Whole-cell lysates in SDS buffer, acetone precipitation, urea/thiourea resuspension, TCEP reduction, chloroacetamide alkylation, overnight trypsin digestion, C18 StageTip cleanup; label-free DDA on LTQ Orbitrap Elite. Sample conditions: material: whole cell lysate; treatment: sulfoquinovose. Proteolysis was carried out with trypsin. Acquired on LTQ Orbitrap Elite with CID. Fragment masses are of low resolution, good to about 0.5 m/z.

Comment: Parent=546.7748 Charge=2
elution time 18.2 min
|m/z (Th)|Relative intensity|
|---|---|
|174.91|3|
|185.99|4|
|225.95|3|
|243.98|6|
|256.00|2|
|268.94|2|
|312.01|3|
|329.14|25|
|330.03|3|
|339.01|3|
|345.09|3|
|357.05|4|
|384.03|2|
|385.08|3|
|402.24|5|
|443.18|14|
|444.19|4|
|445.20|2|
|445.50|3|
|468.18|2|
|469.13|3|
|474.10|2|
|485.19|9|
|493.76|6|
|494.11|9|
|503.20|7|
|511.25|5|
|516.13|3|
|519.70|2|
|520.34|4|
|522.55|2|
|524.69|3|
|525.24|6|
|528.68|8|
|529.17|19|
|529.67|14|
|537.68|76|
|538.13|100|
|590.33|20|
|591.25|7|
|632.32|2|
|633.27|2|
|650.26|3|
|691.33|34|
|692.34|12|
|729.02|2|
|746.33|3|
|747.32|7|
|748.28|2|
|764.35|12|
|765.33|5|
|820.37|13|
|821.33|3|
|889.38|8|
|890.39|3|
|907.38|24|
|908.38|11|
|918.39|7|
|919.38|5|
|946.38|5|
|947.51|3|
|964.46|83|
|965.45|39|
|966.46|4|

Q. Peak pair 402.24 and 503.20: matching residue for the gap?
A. The spacing comes out at 100.96. That corresponds to threonine (T), residue mass 101.05.

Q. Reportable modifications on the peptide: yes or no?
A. No, none to report.

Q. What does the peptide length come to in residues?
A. It has 10 residues.

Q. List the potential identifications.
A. KGSETFNPGR
Assignment confidence: almost certain

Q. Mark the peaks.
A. 329.14: y3, 385.08: b4-NH3, 402.24: b4, 443.18: y4, 444.19: y4 13C, 485.19: b5-H2O, 503.20: b5, 538.13: prec-H2O++, 590.33: y5, 591.25: y5 13C, 632.32: b6-H2O, 633.27: b6-NH3, 650.26: b6, 691.33: y6, 692.34: y6 13C, 746.33: b7-H2O, 747.32: b7-NH3, 748.28: b7-NH3 13C, 764.35: b7, 765.33: b7 13C, 820.37: y7, 821.33: y7 13C, 889.38: y8-H2O, 907.38: y8, 908.38: y8 13C, 918.39: b9, 919.38: b9 13C, 946.38: y9-H2O, 947.51: y9-H2O 13C, 964.46: y9, 965.45: y9 13C

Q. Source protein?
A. Peptidyl-prolyl cis-trans isomerase (GGE16_002409, A0A7Z0DUP8, Rhizobium leguminosarum), residues 69 to 78 (not unique: other genes encoding it, 1).

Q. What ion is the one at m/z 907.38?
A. The signal at m/z 907.38 is annotated y8: the last 8 residues (SETFNPGR), charge 1+.

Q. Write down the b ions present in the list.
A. b4, b5, b6, b7 and b9.

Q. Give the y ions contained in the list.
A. y3, y4, y5, y6, y7, y8 and y9.